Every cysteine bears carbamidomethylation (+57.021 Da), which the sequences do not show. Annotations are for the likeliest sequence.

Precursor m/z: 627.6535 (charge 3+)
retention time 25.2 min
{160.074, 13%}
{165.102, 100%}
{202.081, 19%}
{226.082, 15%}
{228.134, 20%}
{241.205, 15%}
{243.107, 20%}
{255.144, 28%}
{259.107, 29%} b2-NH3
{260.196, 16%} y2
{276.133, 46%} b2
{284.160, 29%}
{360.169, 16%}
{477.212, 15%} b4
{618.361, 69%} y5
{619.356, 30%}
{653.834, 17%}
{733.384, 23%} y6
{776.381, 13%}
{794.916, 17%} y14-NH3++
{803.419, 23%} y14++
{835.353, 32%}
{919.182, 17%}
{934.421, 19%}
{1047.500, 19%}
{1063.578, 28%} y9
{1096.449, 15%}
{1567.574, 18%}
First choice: FQNSVNQTTKDPNFLK - 90%
Mods: none
Elemental formula: C83H129N23O27
Theoretical neutral mass: 1879.9428 Da
Error: -2.2 ppm
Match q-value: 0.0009
Observed mass: 1879.939 Da
Residues whose order the peaks leave open: F1-Q2, N3-S4, V5-Q7, T8-K10, P12-F14, L15-K16

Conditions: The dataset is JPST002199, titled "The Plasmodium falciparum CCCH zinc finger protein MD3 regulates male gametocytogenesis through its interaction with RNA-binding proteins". The study asks how the CCCH zinc finger protein MD3 controls male gametocyte development in Plasmodium falciparum. Proximity labelling (BioID) of MD3 in gametocytes, followed by mass spectrometry of the biotinylated proteins, was used to map its interaction network. BioID proximity labelling in gametocytes, streptavidin enrichment of biotinylated proteins, then LC-MS/MS proteomics. Recorded for this sample: organism: Plasmodium falciparum. Digest: trypsin. Fragmentation = HCD.